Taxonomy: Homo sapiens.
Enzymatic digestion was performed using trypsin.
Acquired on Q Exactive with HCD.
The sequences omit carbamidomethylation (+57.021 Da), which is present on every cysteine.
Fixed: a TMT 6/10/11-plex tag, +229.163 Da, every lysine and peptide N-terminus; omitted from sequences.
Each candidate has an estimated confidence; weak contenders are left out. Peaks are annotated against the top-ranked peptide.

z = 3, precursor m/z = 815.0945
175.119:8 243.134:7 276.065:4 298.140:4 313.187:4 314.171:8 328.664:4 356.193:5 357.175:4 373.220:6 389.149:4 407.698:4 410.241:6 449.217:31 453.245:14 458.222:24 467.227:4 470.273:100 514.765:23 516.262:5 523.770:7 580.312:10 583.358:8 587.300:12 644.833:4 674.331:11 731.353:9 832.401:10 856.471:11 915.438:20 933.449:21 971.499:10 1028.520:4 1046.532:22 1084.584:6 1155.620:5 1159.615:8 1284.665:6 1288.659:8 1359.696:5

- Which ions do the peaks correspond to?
  175.119 [y1], 373.220 [y3], 470.273 [y4], 583.358 [y5], 856.471 [y7], 971.499 [y8], 1084.584 [y9], 1155.620 [y10], 1284.665 [y11], 516.262 [b3], 587.300 [b4], 674.331 [b5], 731.353 [b6], 832.401 [b7], 933.449 [b8], 1046.532 [b9], 1159.615 [b10], 1288.659 [b11], 1359.696 [b12], 356.193 [y3-NH3], 453.245 [y4-NH3], 915.438 [b8-H2O], 1028.520 [b9-H2O], 243.134 [LE internal], 276.065 [DC internal], 314.171 [LEA internal], 389.149 [LDC internal]

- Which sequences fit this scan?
  DGNASGTTLLEALDCILPPTR (confidence 0.99)

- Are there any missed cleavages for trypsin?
  Zero missed sites.

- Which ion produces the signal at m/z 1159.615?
  For m/z 1159.615, the assignment is b10: the first 10 residues (DGNASGTTLL), charge 1+.

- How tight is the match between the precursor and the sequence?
  The error is -0.4 ppm relative to the theoretical m/z of 815.0949.

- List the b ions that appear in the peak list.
  b3, b4, b5, b6, b7, b8, b9, b10, b11 and b12.